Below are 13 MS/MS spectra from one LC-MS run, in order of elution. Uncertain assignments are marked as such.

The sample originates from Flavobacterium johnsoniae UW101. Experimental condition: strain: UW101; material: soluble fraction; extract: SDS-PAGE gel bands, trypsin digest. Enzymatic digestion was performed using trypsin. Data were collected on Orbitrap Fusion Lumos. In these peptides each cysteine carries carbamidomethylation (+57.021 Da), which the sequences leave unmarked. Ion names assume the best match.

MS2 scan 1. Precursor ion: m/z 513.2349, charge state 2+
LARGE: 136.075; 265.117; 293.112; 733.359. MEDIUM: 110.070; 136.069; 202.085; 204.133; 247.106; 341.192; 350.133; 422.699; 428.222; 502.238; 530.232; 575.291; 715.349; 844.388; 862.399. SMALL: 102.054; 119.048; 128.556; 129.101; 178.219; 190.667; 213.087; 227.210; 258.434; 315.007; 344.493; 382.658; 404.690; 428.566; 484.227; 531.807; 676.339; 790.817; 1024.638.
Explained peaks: 204.133 is y2, 341.192 is y3, 428.222 is y4, 575.291 is y5, 676.339 is y6, 733.359 is y7, 862.399 is y8, 293.112 is b2, 350.133 is b3, 129.101 is y1-H2O, 715.349 is y7-H2O, 844.388 is y8-H2O, 422.699 is y8-H2O²⁺, 265.117 is a2, 102.054 is Imm-E, 110.070 is Imm-H, 136.075 is Imm-Y
Sequence: YEGTFSHGK (confidence 0.99)
Calculated mass: 1024.4614 Da
Error: -6.0 ppm
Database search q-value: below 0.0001
From protein: Antitoxin component YwqK of YwqJK toxin-antitoxin module (Fjoh_2385, A5FHA6)
Neutral mass: 1024.455 Da

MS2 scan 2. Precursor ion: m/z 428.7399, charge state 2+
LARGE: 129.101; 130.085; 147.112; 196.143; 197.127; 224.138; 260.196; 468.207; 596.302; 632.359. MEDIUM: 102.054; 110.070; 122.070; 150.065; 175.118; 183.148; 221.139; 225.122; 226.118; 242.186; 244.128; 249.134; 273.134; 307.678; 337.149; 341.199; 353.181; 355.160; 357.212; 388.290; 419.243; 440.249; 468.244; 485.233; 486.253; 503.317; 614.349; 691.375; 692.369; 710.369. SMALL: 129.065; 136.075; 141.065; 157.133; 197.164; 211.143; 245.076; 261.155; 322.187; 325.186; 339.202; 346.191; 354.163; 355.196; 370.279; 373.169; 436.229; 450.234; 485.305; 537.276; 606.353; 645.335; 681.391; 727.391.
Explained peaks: 147.112 is y1, 260.196 is y2, 388.290 is y3, 503.317 is y4, 632.359 is y5, 225.122 is b2, 354.163 is b3, 710.369 is b6, 129.101 is y1-H2O, 130.085 is y1-NH3, 242.186 is y2-H2O, 370.279 is y3-H2O, 485.305 is y4-H2O, 614.349 is y5-H2O, 307.678 is y5-H2O²⁺, 197.127 is a2, 355.160 is int EDK-H2O, 357.212 is int DKL, 373.169 is int EDK, 486.253 is int LEDK, 102.054 is Imm-E
Sequence: [Gln->pyro-Glu]-QLEDKLK (confidence 0.99)
Calculated mass: 855.4702 Da
Error: -5.8 ppm
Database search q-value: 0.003
From protein: UvrABC system protein A (Fjoh_2429, A5FH69)
Neutral mass: 855.465 Da

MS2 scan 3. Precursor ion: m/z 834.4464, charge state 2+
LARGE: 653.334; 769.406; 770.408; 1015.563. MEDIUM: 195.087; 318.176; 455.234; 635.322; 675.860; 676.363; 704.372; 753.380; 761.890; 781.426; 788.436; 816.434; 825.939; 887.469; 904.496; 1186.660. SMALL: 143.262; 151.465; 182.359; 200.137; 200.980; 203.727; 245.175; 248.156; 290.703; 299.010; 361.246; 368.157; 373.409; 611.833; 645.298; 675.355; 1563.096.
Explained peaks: 318.176 is y3, 455.234 is y4, 653.334 is y6, 781.426 is y7, 816.434 is b7, 887.469 is b8, 1015.563 is b9, 675.860 is b12²⁺, 704.372 is b13²⁺, 635.322 is y6-H2O, 788.436 is a7, 825.939 is p-NH3²⁺
Sequence: FRDNGLLAKPTHGNK (confidence 0.90)
Calculated mass: 1666.8903 Da
Error: -7.2 ppm
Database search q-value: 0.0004
From protein: ornithine aminotransferase (Fjoh_4657, A5FAX1)
Neutral mass: 1666.878 Da

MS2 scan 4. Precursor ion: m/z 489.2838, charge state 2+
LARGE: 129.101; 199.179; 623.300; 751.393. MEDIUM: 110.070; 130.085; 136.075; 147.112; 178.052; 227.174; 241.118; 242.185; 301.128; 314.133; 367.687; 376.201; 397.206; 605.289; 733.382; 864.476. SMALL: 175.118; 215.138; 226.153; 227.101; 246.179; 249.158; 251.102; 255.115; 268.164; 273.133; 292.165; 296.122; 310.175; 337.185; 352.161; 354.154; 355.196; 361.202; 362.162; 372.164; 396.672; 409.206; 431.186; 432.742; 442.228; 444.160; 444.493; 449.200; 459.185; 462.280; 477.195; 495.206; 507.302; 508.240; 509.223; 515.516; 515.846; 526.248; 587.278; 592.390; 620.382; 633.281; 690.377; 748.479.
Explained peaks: 147.112 is y1, 310.175 is y2, 397.206 is y3, 526.248 is y4, 623.300 is y5, 751.393 is y6, 376.201 is y6²⁺, 864.476 is y7, 432.742 is y7²⁺, 227.174 is b2, 129.101 is y1-H2O, 130.085 is y1-NH3, 292.165 is y2-H2O, 508.240 is y4-H2O, 509.223 is y4-NH3, 255.115 is y4-NH3²⁺, 605.289 is y5-H2O, 733.382 is y6-H2O, 367.687 is y6-NH3²⁺, 199.179 is a2, 226.153 is int KP, 227.101 is int PE, 242.185 is int LK, 251.102 is int SY, 296.122 is int PES-H2O, 314.133 is int PES, 337.185 is int KPE-H2O, 355.196 is int KPE, 442.228 is int KPES, 477.195 is int PESY, 136.075 is Imm-Y
Sequence: ILKPESYK (confidence 0.99)
Calculated mass: 976.5593 Da
Error: -6.4 ppm
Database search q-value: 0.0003
From protein: Beta-lactamase (Fjoh_4697, A5FAS8)
Neutral mass: 976.553 Da

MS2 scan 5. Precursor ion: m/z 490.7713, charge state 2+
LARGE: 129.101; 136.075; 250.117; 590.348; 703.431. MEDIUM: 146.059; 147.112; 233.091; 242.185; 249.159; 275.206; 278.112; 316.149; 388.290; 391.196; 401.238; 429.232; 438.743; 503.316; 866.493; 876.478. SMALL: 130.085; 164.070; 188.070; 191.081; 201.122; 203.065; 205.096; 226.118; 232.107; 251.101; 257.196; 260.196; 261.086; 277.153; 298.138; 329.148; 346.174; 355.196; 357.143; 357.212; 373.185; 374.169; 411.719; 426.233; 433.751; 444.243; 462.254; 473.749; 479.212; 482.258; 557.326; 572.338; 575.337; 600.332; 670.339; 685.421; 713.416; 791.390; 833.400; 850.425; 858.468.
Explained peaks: 147.112 is y1, 275.206 is y2, 388.290 is y3, 503.316 is y4, 590.348 is y5, 703.431 is y6, 866.493 is y7, 433.751 is y7²⁺, 278.112 is b2, 391.196 is b3, 129.101 is y1-H2O, 130.085 is y1-NH3, 257.196 is y2-H2O, 572.338 is y5-H2O, 685.421 is y6-H2O, 261.086 is b2-NH3, 373.185 is b3-H2O, 374.169 is b3-NH3, 250.117 is a2, 482.258 is p-NH3²⁺, 201.122 is int IS, 203.065 is int SD, 242.185 is int LK, 249.159 is int YI-CO, 277.153 is int YI, 298.138 is int ISD-H2O, 316.149 is int ISD, 357.212 is int DLK, 429.232 is int ISDL, 444.243 is int SDLK, 479.212 is int YISD, 136.075 is Imm-Y
Sequence: NYISDLKK (confidence 0.99)
Calculated mass: 979.5338 Da
Error: -5.9 ppm
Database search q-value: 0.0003
From protein: cysteine desulfurase (Fjoh_2511, A5FGX3)
Neutral mass: 979.528 Da

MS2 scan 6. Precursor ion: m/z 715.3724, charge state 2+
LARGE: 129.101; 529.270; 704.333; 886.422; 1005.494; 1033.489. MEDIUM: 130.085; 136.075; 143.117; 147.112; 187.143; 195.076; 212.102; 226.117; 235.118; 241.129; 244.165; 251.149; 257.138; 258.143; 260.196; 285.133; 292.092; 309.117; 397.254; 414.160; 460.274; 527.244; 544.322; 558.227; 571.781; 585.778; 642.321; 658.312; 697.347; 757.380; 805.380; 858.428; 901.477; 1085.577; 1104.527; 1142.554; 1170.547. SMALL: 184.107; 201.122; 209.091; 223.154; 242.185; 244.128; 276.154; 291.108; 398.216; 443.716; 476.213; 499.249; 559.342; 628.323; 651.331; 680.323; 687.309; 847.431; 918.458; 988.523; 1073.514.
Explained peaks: 147.112 is y1, 260.196 is y2, 397.254 is y3, 544.322 is y4, 901.477 is y7, 1073.514 is y9, 529.270 is b5, 658.312 is b6, 757.380 is b7, 886.422 is b8, 443.716 is b8²⁺, 1033.489 is b9, 1170.547 is b10, 585.778 is b10²⁺, 642.321 is b11²⁺, 129.101 is y1-H2O, 130.085 is y1-NH3, 242.185 is y2-H2O, 241.129 is b2-NH3, 858.428 is a8, 1005.494 is a9, 1142.554 is a10, 223.154 is int HL-CO, 251.149 is int HL, 257.138 is int FH-CO, 285.133 is int FH, 398.216 is int FHL
Sequence: TRVGDEVEFHLK (confidence 0.99)
Calculated mass: 1428.7361 Da
Error: -4.1 ppm
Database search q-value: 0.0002
From protein: Copper-containing nitrite reductase (Fjoh_2418, A5FH74)
Neutral mass: 1428.730 Da

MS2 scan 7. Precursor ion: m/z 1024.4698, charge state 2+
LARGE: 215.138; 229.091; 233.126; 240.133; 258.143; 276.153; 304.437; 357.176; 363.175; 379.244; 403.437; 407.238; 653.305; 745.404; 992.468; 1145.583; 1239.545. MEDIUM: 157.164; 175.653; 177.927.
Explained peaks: 276.153 is y2, 745.404 is y6, 407.238 is b4, 653.305 is b6, 258.143 is y2-H2O, 1239.545 is b11-CH4SO, 379.244 is a4, 357.176 is int LNE
Sequence: LGVHMDMM[Oxidation]KEDLNEIEK (confidence 0.45); else LGVHMDM[Oxidation]MKEDLNEIEK (confidence 0.40)
The peaks do not settle the modification site.
From protein: 4-hydroxyphenylpyruvate dioxygenase (Fjoh_0729, A5FM06)
Neutral mass: 2046.925 Da

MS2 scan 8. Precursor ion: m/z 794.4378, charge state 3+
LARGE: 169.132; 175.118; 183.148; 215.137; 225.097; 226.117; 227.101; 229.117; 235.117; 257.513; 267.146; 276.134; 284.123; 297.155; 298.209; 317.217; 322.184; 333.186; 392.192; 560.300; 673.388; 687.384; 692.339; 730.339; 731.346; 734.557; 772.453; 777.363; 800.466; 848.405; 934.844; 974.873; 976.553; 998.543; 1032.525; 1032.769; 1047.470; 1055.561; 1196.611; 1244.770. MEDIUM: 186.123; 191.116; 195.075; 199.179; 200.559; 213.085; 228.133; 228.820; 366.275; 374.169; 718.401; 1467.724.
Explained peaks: 317.217 is y3, 560.300 is y5, 673.388 is y6, 772.453 is y7, 998.543 is y9, 1055.561 is y10, 276.134 is b2, 687.384 is b6, 800.466 is b7, 228.133 is int GIG, 284.123 is int GPE, 298.209 is int IAL
Sequence: M[Oxidation]KLNIALLAGDGIGPEVINEAVK (confidence 0.90)
Calculated mass: 2380.3036 Da
Error: -5.0 ppm
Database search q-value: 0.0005
From protein: 3-isopropylmalate dehydrogenase (leuB, A5FKE2)
Neutral mass: 2380.292 Da

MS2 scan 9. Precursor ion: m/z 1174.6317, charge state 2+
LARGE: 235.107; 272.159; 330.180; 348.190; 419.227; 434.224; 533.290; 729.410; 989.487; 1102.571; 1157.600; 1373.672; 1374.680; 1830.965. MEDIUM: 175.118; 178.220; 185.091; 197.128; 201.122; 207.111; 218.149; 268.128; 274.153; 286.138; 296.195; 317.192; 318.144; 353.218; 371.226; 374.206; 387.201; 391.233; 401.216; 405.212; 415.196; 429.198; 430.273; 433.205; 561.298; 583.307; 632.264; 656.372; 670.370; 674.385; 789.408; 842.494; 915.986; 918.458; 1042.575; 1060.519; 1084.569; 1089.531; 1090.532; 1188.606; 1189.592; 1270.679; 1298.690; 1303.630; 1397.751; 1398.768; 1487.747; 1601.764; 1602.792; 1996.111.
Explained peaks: 218.149 is y2, 434.224 is y4, 533.290 is y5, 729.410 is y7, 842.494 is y8, 1042.575 is y10, 1157.600 is y11, 1270.679 is y12, 1398.768 is y13, 1830.965 is y17, 915.986 is y17²⁺, 235.107 is b2, 348.190 is b3, 419.227 is b4, 201.122 is y2-NH3, 330.180 is b3-H2O, 401.216 is b4-H2O, 207.111 is a2, 391.233 is a4, 185.091 is int PS, 197.128 is int VP, 268.128 is int PST-H2O, 272.159 is int SIA, 286.138 is int PST, 296.195 is int PVV, 371.226 is int SIAV, 429.198 is int IDEA, 433.205 is int PSTF, 561.298 is int PSTFK, 583.307 is int PVVSEA, 674.385 is int PSTFKI
Sequence: FSIAVPSTFKIDEALPVVSEAK (confidence 0.99)
Calculated mass: 2347.2675 Da
Error: -7.9 ppm
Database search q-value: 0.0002
From protein: Cytochrome c biogenesis protein, transmembrane region (Fjoh_2139, A5FHZ7)
Neutral mass: 2347.249 Da

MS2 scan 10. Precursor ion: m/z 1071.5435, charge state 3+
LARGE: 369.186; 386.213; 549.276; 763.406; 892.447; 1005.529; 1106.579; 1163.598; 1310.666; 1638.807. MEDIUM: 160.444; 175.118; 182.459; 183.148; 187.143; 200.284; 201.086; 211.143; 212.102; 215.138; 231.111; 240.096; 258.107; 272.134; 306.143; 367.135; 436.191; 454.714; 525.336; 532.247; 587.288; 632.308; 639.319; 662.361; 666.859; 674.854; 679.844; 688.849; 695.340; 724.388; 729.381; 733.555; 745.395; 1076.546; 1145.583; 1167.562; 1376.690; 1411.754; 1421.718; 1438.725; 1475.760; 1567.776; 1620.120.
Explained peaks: 175.118 is y1, 386.213 is y3, 549.276 is y4, 662.361 is y5, 763.406 is y6, 892.447 is y7, 1005.529 is y8, 1106.579 is y9, 1163.598 is y10, 1310.666 is y11, 1438.725 is y12, 1567.776 is y13, 1638.807 is y14, 632.308 is b13²⁺, 1376.690 is b14, 688.849 is b14²⁺, 1475.760 is b15, 272.134 is y2-NH3, 369.186 is y3-NH3, 532.247 is y4-NH3, 745.395 is y6-H2O, 1145.583 is y10-H2O, 679.844 is b14-H2O²⁺, 1411.754 is b15-CH4SO, 729.381 is b15-H2O²⁺, 183.148 is int LP-CO, 187.143 is int TL-CO, 201.086 is int AE, 211.143 is int LP, 212.102 is int PN, 215.138 is int TL, 240.096 is int EQ-H2O, 258.107 is int EQ, 306.143 is int FGT, 436.191 is int PNHS
Sequence: VGSGGIM[Oxidation]LPNHSPLVVAEQFGTLETLYPNR (confidence 0.99)
Calculated mass: 3211.6336 Da
Error: -7.8 ppm
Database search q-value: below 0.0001
From protein: Luciferase-like monooxygenase (Fjoh_1983, A5FIF4)
Neutral mass: 3211.609 Da

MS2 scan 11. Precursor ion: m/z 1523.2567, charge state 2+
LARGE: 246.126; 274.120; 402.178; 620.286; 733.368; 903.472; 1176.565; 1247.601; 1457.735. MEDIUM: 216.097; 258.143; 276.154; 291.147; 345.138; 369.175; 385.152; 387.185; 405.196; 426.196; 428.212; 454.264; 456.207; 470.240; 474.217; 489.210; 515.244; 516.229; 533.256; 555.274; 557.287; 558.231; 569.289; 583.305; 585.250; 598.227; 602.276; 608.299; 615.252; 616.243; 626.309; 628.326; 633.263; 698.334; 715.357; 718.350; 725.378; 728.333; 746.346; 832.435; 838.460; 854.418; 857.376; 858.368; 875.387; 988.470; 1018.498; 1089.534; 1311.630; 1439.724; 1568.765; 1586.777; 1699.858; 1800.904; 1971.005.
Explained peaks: 276.154 is y2, 405.196 is y3, 533.256 is y4, 620.286 is y5, 733.368 is y6, 832.435 is y7, 903.472 is y8, 1018.498 is y9, 1089.534 is y10, 1176.565 is y11, 1247.601 is y12, 1457.735 is y14, 1586.777 is y15, 1699.858 is y16, 1800.904 is y17, 1971.005 is y19, 274.120 is b2, 402.178 is b3, 489.210 is b4, 633.263 is b6, 746.346 is b7, 875.387 is b8, 988.470 is b9, 258.143 is y2-H2O, 387.185 is y3-H2O, 515.244 is y4-H2O, 516.229 is y4-NH3, 602.276 is y5-H2O, 715.357 is y6-H2O, 1439.724 is y14-H2O, 1568.765 is y15-H2O, 385.152 is b3-NH3, 558.231 is b5-H2O, 615.252 is b6-H2O, 728.333 is b7-H2O, 857.376 is b8-H2O, 858.368 is b8-NH3, 246.126 is a2, 718.350 is a7, 216.097 is int QS, 345.138 is int SQE, 555.274 is int PLASAD
Sequence: CIQSSGIELSGLTLEPLASADAVLSQEEK (confidence 0.99)
Calculated mass: 3044.5224 Da
Error: -7.7 ppm
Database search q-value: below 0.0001
From protein: Cell division protein FtsA (ftsA, A5FIX0)
Neutral mass: 3044.499 Da

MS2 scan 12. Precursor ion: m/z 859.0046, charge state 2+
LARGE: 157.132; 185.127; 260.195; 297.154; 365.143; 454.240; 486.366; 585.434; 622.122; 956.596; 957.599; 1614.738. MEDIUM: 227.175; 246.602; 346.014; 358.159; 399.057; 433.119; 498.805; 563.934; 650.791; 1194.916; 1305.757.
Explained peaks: 260.195 is y2, 486.366 is y4, 585.434 is y5, 956.596 is y8, 1305.757 is y11, 185.127 is b2, 157.132 is a2, 227.175 is int IL, 358.159 is int VEE, 365.143 is int NSY, 957.599 is y8 iso1
Sequence: AILNSYVEEIVLLLK (confidence 0.90)
Calculated mass: 1716.0073 Da
Error: -7.4 ppm
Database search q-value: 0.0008
From protein: PD-(D/E)XK endonuclease-like domain-containing protein (Fjoh_0696, A5FM38)
Neutral mass: 1715.995 Da

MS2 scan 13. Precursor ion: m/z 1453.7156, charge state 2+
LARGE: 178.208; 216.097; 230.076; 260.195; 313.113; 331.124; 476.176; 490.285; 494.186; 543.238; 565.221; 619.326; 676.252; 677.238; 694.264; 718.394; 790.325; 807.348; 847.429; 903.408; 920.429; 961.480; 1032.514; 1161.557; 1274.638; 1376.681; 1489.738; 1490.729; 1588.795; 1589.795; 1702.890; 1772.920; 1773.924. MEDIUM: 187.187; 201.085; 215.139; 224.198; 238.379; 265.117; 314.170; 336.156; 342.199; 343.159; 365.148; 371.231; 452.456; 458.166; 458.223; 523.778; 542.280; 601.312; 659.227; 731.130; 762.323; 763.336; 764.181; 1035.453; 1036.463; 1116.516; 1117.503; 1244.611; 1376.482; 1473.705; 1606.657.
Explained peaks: 260.195 is y2, 490.285 is y4, 619.326 is y5, 718.394 is y6, 847.429 is y7, 961.480 is y8, 1032.514 is y9, 1161.557 is y10, 1274.638 is y11, 1489.738 is y13, 1588.795 is y14, 1772.920 is y16, 230.076 is b2, 331.124 is b3, 494.186 is b4, 565.221 is b5, 694.264 is b6, 807.348 is b7, 920.429 is b8, 1035.453 is b9, 371.231 is y3-H2O, 601.312 is y5-H2O, 313.113 is b3-H2O, 476.176 is b4-H2O, 676.252 is b6-H2O, 677.238 is b6-NH3, 790.325 is b7-NH3, 903.408 is b8-NH3, 1116.516 is b10-H2O, 1117.503 is b10-NH3, 201.085 is int AE, 215.139 is int TL, 216.097 is int NT, 265.117 is int TY, 314.170 is int AEL, 336.156 is int TYA, 342.199 is int LLD, 343.159 is int NEV, 458.223 is int NTLE, 1036.463 is b9 iso1, 1490.729 is y13 iso1, 1589.795 is y14 iso1, 1773.924 is y16 iso1
Sequence: DNTYAELLDVAIVNTLEANEVETEIK (confidence 0.99)
Calculated mass: 2905.4444 Da
Error: -9.6 ppm
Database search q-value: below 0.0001
From protein: 3-oxoacyl-(Acyl-carrier-protein) synthase-like protein (Fjoh_1087, A5FKZ7)
Neutral mass: 2905.417 Da